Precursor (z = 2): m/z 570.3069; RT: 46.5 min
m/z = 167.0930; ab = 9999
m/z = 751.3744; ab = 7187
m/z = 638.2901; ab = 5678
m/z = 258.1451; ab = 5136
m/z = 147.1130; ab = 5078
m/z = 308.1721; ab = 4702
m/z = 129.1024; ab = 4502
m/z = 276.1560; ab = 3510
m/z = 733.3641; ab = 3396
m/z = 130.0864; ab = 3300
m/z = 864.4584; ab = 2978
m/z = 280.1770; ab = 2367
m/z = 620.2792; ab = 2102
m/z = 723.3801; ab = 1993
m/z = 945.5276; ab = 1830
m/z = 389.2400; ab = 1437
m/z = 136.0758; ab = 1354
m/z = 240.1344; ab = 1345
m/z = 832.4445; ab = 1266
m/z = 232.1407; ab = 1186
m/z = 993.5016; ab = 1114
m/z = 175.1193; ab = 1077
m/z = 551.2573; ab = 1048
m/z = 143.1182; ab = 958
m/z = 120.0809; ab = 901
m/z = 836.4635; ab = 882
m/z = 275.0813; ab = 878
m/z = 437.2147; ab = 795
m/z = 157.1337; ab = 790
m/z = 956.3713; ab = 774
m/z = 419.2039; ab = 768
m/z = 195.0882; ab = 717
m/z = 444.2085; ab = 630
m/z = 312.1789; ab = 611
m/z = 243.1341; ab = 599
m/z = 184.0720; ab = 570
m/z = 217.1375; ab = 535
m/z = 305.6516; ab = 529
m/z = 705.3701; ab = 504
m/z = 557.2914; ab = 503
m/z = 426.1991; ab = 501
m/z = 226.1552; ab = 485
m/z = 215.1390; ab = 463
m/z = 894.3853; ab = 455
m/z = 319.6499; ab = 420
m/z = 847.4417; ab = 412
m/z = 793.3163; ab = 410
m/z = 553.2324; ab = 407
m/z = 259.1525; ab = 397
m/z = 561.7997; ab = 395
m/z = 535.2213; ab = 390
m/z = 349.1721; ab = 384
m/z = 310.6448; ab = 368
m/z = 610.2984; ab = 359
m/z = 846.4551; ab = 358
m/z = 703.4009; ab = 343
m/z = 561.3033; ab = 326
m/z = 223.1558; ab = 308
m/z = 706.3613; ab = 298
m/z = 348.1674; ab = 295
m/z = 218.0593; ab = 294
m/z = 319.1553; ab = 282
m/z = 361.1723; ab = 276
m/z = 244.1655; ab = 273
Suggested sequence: (cam)-HLENSLIEK (50%); else H(cam)LENSLIEK (40%)
Positional isomers that this scan does not fully resolve.
Precursor neutral mass: 1138.599 Da
Annotation, assuming the first: a1 = 167.0930, b6 = 751.3744, b5 = 638.2901, y2-H2O = 258.1451, y1 = 147.1130, b2 = 308.1721, y1-H2O = 129.1024, y2 = 276.1560, b6-H2O = 733.3641, y1-NH3 = 130.0864, b7 = 864.4584, a2 = 280.1770, b5-H2O = 620.2792, a6 = 723.3801, y8 = 945.5276, y3 = 389.2400, y7 = 832.4445, b8 = 993.5016, b4 = 551.2573, a7 = 836.4635, b3 = 437.2147, b3-H2O = 419.2039, b1 = 195.0882, int(LENS) = 444.2085, int(LE) = 243.1341, int(LE-CO) = 215.1390, b5++ = 319.6499, parent-NH3++ = 561.7997, b5-H2O++ = 310.6448, a5 = 610.2984, b7-H2O = 846.4551, y6 = 703.4009, parent-H2O++ = 561.3033

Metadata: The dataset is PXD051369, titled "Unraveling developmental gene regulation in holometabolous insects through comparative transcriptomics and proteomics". Organism(s): Bombyx mori. Conditions of this sample: material: whole animal; time: egg, freshly laid (white); stage: egg. Cleavage enzyme: trypsin. The measurements used Orbitrap Exploris 480 as the mass spectrometer and HCD for fragmentation.